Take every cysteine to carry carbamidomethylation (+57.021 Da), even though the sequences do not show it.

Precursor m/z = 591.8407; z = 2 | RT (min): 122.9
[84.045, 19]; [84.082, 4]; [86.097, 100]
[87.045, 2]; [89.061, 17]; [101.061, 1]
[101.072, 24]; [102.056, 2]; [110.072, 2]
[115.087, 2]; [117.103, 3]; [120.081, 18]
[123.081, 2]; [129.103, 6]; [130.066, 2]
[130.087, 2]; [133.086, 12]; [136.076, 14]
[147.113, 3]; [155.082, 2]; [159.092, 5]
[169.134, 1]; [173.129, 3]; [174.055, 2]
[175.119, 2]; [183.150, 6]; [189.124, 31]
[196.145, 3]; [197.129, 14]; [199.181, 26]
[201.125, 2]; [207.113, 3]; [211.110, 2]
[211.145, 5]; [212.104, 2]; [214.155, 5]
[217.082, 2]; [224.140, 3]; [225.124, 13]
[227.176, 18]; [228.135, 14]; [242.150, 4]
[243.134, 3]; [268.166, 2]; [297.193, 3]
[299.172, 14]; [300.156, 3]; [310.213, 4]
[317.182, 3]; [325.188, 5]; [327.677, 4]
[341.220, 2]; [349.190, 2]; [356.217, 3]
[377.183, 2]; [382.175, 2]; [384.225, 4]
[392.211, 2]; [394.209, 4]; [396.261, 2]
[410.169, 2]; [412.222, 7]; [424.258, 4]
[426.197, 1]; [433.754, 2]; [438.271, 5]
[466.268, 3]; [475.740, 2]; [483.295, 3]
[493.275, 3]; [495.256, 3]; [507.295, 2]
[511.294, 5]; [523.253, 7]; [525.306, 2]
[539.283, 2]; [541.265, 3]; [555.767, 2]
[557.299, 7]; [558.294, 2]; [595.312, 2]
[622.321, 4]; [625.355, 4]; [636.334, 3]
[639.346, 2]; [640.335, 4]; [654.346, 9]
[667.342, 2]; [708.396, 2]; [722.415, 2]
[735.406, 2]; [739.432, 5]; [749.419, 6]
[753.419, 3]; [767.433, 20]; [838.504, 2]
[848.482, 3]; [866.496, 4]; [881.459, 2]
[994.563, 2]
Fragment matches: y2 (189.12) | y3 (317.18) | b2 (227.18) | b3 (356.22) | b6 (557.30) | b7 (654.35) | b8 (767.43) | b9 (866.50) | b10 (994.56) | y3-H2O (299.17) | y3-NH3 (300.16) | b6-H2O (539.28) | b7-H2O (636.33) | b8-H2O (749.42) | b9-H2O (848.48) | a2 (199.18) | a8 (739.43) | a9 (838.50) | internal GGP (212.10) | internal GPL (268.17) | internal PLV (310.21) | internal GGPL (325.19) | internal LVQ (341.22) | internal PLVQ (438.27) | E-H2O immonium (84.05) | L/I immonium (86.10) | Q immonium (101.07) | E immonium (102.06)
Putative IDs:
- LLESGGPLVQLG	firm, 99%
Modifications: none; Theoretical neutral mass: 1181.6656 Da; Mass error: +1.1 ppm; Matched intensity: 53%; Backbone bonds with an ion: 7 of 11; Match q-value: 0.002; Observed mass: 1181.667 Da; Cleavage: one end was not made by the enzyme

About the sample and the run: The protein sample was treated with trypsin for digestion. Fragmentation: HCD; instrument: Q Exactive HF.